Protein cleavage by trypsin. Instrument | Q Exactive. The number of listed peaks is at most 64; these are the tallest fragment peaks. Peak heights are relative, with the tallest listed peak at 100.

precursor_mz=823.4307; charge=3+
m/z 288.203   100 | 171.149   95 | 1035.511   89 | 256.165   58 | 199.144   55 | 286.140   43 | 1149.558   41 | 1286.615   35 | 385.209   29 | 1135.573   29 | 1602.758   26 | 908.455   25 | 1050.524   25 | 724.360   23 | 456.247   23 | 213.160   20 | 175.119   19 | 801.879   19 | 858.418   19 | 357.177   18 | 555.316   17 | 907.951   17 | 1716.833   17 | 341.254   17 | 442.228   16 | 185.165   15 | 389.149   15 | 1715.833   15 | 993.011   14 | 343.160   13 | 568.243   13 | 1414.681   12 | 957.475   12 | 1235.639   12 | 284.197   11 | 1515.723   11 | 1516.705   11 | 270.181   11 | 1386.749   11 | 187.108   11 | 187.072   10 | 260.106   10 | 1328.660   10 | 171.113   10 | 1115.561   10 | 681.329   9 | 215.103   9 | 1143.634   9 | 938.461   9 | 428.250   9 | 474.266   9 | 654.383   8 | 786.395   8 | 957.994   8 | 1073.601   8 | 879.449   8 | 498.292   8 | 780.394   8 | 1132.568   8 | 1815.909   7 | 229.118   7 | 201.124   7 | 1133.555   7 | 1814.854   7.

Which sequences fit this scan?
VVGIDAVVLSTQHNPDVSYADLR
Reliability: confident, 99%
Not ruled out: nothing close

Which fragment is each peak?
288.20 → y2
171.15 → a2
1035.51 → y9
256.17 → b3
199.14 → b2
286.14 → int. GID
1149.56 → y10
1286.62 → y11
385.21 → int. VGID
1135.57 → y21^2
1602.76 → y14
908.46 → y16^2 iso1
1050.52 → y19^2
724.36 → y6
213.16 → int. VL
175.12 → y1
801.88 → y14^2
858.42 → y15^2
357.18 → int. GIDA
555.32 → b6
907.95 → y16^2
1716.83 → y15 iso1
185.17 → int. VL-CO
1715.83 → y15
993.01 → y18^2
1414.68 → y12
1515.72 → y13
270.18 → int. VGI
187.11 → int. VS
187.07 → int. DA
171.11 → int. GI
215.10 → int. DV
938.46 → y8
474.27 → y4
654.38 → b7
229.12 → int. ID
201.12 → int. LS

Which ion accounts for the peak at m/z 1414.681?
It is y12 at m/z 1414.681: the last 12 residues (QHNPDVSYADLR), charge 1+.

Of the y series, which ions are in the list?
y1, y2, y4, y6, y8, y9, y10, y11, y12, y13, y14, y15, y16, y18, y19 and y21.